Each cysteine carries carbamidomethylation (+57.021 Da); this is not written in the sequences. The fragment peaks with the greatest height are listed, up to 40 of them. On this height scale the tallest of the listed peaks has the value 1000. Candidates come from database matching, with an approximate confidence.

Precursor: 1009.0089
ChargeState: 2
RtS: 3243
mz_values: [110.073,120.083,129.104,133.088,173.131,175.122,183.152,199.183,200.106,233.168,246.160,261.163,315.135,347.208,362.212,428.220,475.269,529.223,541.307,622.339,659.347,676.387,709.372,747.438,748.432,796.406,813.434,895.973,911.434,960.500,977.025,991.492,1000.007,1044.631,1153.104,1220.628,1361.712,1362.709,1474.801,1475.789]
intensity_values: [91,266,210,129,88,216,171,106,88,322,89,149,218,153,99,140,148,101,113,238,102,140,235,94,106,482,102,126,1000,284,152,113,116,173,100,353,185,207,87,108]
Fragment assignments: y3-H2O at 428.22 | a2 at 173.13 | prec-H2O++ at 1000.01 | immonium H at 110.07 | immonium F at 120.08
ID: SILSHSDSAVFEGIQQEK(+42.01) (low)
Observed mass: 2016.003 Da

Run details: Experimental condition: material: bacterial cells; medium: meat simulation medium; time: exponential growth phase. Proteolytic enzyme: trypsin. Recorded with HCD fragmentation (instrument: Q Exactive HF-X).